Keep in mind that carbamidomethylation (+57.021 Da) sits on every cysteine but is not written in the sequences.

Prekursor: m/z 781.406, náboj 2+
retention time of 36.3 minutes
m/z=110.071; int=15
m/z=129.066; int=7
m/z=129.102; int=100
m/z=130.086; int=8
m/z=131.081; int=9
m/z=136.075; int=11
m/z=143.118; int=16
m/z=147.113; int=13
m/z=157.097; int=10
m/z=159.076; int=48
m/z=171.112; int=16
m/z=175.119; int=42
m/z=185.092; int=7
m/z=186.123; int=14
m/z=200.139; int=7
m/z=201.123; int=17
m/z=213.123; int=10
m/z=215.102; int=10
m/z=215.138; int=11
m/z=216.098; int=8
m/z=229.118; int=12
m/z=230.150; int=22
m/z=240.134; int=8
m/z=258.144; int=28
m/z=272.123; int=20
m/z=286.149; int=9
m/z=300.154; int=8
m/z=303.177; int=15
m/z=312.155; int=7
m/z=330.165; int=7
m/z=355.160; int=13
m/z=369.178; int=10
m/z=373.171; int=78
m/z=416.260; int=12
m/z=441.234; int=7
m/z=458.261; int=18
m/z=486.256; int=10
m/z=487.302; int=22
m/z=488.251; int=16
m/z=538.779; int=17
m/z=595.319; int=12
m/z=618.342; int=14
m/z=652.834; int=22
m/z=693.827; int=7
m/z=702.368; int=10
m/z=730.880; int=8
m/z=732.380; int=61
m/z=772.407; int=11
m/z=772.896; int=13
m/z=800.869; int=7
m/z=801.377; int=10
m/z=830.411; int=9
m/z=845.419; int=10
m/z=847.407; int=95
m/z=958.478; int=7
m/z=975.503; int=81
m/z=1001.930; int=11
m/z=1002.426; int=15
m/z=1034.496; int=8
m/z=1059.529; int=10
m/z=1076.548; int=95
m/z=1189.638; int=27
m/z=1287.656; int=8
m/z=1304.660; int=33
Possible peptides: {"TGVDLTKDNMALQR": 0.99}
Modifications: none; Formula: C64H112N20O23S; Monoisotopic mass: 1560.7930 Da; Bonds covered: 13 of 13; Taxon: Homo sapiens; Measured neutral mass: 1560.797 Da; Order not shown by the fragments: none
Fragment annotation: 175.119 [y1 +R], 303.177 [y2 +Q], 416.260 [y3 +L], 487.302 [y4 +A], 618.342 [y5 +M], 732.380 [y6 +N], 847.407 [y7 +D], 975.503 [y8 +K], 488.251 [y8 2+], 1076.548 [y9 +T], 538.779 [y9 2+], 1189.638 [y10 +L], 595.319 [y10 2+], 1304.660 [y11 +D], 652.834 [y11 2+], 702.368 [y12 2+ +V], 730.880 [y13 2+ +G], 159.076 [b2 +TG], 258.144 [b3 +V], 373.171 [b4 +D], 486.256 [b5 +L], 286.149 [y2-NH3], 958.478 [y8-NH3], 1059.529 [y9-NH3], 240.134 [b3-H2O], 355.160 [b4-H2O], 131.081 [a2], 230.150 [a3], 458.261 [a5], 772.896 [precursor-NH3 2+], 129.102 [int. GV-CO], 157.097 [int. GV], 201.123 [int. DL-CO], 215.102 [int. VD], 215.138 [int. LT], 229.118 [int. DL], 272.123 [int. GVD], 312.155 [int. DLT-H2O], 330.165 [int. DLT]

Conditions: The material is from Homo sapiens. Recorded for this sample: clinical group: rheumatoid arthritis; material: CD4+ T cells; treatment: tocilizumab; time: 4 months; method: LC-MS/MS Q Exactive. MS/MS fragmentation: HCD.